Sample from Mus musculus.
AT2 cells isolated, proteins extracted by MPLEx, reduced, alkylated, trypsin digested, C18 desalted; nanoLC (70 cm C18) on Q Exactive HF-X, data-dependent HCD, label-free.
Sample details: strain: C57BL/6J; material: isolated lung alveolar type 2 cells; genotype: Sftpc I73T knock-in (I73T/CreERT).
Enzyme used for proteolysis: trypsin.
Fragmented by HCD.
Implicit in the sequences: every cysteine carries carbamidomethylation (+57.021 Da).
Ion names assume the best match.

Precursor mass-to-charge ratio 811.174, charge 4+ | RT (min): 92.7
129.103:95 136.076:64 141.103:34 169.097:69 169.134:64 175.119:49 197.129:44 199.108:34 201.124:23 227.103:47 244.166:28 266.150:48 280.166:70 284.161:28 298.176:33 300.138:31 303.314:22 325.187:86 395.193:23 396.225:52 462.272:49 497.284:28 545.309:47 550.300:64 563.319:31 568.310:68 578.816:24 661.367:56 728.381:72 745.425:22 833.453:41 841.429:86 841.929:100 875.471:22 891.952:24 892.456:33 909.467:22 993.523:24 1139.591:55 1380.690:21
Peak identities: y1 175.119; y5 497.284; y11^2+ 578.816; y14^2+ 728.381; y16^2+ 841.429; y17^2+ 891.952; b6 568.310; b9 833.453; y11-NH3 1139.591; b6-H2O 550.300; APP internal 266.150; PVT-H2O internal 280.166; PVT internal 298.176; PAM internal 300.138; PVQ internal 325.187; PEPA internal 395.193; APVQ internal 396.225; PPAPV internal 462.272; PPAPVT internal 563.319; imm. Y 136.076; y16^2+ isotope 841.929; y17^2+ isotope 892.456
Proposed peptides: {"TAPVQAPPAPVTVTETPEPAMPSGVYRPPGAR": "90%"}
Modified residues: none; Theoretical neutral mass: 3240.6601 Da; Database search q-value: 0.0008; Protein match: Protein CDV3 (Cdv3, Q4VAA2); Location: 167-198; Species: Mus musculus; Precursor neutral mass: 3240.667 Da; Order not shown by the fragments: T1-A6, P7-A9, P10-E15, P17-E18, P19-M21, P22-R27, P28-A31